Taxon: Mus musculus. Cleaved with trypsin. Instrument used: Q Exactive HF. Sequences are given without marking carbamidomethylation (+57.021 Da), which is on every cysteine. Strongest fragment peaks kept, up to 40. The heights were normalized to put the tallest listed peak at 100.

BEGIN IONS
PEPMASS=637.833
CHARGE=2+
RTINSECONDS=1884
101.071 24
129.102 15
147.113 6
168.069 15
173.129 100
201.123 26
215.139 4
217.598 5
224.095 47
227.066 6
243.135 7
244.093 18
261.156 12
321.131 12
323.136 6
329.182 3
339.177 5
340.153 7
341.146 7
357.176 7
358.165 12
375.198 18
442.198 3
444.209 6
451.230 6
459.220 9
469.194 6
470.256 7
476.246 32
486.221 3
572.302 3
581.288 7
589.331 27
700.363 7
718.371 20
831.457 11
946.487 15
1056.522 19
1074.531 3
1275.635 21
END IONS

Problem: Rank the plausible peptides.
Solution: SLQDLQ[+0.9840]LTNNK 0.99

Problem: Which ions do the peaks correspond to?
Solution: 101.071 imm. Q | 129.102 y1-H2O | 147.113 y1 | 173.129 a2 | 201.123 b2 | 215.139 int(LT) | 243.135 int(LQ[+0.9840]) | 244.093 int(QD) | 261.156 y2 | 329.182 b3 | 357.176 int(LQD) | 375.198 y3 | 444.209 b4 | 459.220 y4-NH3 | 476.246 y4 | 486.221 int(QDLQ[+0.9840]) | 572.302 y5-NH3 | 589.331 y5 | 700.363 y6-H2O | 718.371 y6 | 831.457 y7 | 946.487 y8 | 1056.522 y9-H2O

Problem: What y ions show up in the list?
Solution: y1, y2, y3, y4, y5, y6, y7 and y8.

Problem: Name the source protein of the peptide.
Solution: Lumican (Lum, P51885), residues 138 to 148.